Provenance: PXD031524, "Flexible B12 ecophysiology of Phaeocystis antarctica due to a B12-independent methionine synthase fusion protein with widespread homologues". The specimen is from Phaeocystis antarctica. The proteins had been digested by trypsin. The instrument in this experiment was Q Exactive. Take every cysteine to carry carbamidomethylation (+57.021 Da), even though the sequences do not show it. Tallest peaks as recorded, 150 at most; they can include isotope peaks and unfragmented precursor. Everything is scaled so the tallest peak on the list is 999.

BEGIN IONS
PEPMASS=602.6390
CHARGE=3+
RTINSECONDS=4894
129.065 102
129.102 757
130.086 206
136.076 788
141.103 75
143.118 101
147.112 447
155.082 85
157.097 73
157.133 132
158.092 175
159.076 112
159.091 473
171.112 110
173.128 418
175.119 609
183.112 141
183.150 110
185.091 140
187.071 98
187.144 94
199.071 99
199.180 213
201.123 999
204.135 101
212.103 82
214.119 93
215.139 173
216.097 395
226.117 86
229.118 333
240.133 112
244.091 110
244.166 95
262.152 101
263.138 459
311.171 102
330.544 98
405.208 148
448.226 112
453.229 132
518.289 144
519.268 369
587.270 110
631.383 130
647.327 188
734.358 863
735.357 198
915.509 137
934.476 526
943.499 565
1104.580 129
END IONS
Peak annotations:
mz,ion
158.09,y1-NH3
159.09,immonium W
175.12,y1
201.12,a2
229.12,b2
244.09,internal GEG
262.15,y2
448.23,y3
519.27,y4
647.33,y5
734.36,y6
735.36,y6 isotope
934.48,y8
1104.58,y10
Ranked matches:
  VESSLGEGLSLSQAWSR (0.99)
Molecular formula: C77H124N22O28
Calculated mass: 1804.8955 Da
Precursor error: -0.2 ppm
Intensity explained: 41%
Bond coverage: 9 of 16
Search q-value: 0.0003
From protein: Photosystem II CP47 reaction center protein (psbB, G9FIA1)
Residues: 288-304
Residues the ladder does not order: V1-E2, S3-E7, G8-L9, S10-L11